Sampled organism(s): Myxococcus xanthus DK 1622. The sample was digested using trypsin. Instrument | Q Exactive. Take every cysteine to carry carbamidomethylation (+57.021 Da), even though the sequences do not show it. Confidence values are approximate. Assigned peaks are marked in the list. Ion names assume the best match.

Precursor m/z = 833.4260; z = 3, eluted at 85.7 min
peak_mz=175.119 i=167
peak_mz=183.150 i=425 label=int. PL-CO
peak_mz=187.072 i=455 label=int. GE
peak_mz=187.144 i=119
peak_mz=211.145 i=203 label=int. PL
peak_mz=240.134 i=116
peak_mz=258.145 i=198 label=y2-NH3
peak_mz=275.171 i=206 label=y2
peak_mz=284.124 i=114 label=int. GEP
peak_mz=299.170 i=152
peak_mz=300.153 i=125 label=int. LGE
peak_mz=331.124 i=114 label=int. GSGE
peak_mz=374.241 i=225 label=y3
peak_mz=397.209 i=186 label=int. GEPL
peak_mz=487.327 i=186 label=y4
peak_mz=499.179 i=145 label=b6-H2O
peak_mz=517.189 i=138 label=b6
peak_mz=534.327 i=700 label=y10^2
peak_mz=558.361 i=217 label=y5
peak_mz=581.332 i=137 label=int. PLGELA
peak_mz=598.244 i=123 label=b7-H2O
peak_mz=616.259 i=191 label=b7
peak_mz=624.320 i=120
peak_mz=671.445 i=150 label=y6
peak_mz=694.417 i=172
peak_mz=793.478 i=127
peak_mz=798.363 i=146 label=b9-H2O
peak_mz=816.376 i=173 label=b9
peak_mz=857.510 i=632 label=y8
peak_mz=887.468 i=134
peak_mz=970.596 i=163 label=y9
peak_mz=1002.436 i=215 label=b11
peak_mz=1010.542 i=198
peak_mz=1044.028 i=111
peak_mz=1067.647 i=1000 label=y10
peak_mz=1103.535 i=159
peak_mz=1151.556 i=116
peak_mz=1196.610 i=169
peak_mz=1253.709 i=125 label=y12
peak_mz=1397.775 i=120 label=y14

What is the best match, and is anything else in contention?
SAGGEDVSLGEVGSGEPLGELALVQK (prob. 99%)

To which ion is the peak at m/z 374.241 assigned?
Identity of m/z 374.241: y3 - the last 3 residues (VQK), charge 1+.

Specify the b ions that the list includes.
b6, b7, b9 and b11.